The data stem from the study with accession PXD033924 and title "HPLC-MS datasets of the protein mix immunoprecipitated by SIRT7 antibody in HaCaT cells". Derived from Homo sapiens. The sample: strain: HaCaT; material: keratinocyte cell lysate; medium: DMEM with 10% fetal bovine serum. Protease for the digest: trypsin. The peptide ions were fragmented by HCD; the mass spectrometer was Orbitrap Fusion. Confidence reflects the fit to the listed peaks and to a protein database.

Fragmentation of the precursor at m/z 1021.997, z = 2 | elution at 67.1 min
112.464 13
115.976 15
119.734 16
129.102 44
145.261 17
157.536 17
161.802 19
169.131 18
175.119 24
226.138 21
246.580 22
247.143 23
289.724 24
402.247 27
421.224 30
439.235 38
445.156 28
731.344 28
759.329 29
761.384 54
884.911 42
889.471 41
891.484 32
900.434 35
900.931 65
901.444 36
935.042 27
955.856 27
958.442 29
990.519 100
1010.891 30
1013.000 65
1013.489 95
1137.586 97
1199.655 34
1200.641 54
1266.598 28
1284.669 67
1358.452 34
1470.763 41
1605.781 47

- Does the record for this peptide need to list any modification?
  No modifications to list.

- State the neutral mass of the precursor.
  The calculation (m/z − 1.00728) × 2 returns 2041.979 Da.

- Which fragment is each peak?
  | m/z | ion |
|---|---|
| 175.119 | y1 +R |
| 402.247 | y3 +LN |
| 761.384 | y6 +TEE |
| 889.471 | y7 +K |
| 990.519 | y8 +T |
| 1137.586 | y9 +F |
| 1284.669 | y10 +F |
| 1470.763 | y11 +W |
| 900.434 | y14²⁺ +AEE |
| 759.329 | b6 |
| 1013.000 | precursor-H2O²⁺ |
| 1013.489 | precursor-NH3²⁺ |
| 445.156 | internal DAEE |
| 900.931 | y14²⁺ M+1 |

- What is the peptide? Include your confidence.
  KDAEEWFFTKTEELNR
Assignment confidence: confident, 99%
Could also be: n/a

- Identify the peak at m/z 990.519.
  m/z 990.519 represents y8, namely the last 8 residues (TKTEELNR), charge 1+.